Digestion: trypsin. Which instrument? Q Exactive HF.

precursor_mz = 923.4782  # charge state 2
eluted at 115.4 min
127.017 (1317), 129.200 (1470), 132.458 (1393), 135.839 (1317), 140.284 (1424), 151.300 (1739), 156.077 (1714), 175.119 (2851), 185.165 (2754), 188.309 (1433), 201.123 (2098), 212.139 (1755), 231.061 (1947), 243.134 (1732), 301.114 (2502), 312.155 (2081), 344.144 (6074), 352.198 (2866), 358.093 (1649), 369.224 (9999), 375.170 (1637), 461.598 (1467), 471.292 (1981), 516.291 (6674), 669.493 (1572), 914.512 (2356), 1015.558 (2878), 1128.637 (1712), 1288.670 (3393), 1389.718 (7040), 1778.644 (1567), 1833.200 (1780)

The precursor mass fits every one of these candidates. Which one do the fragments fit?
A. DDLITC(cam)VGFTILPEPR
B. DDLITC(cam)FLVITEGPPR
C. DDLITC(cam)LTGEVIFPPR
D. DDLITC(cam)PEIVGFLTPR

Choice C (DDLITC(cam)LTGEVIFPPR).

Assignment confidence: probable, 90%
Explained peaks:
mz,ion
369.224,y(3)
1389.718,y(12)
516.291,y(4)
344.144,b(3)
1288.670,y(11)
1015.558,y(9)
352.198,y(3)-NH3
175.119,y(1)
914.512,y(8)
231.061,b(2)
1128.637,y(10)
375.170,internal ITC(cam)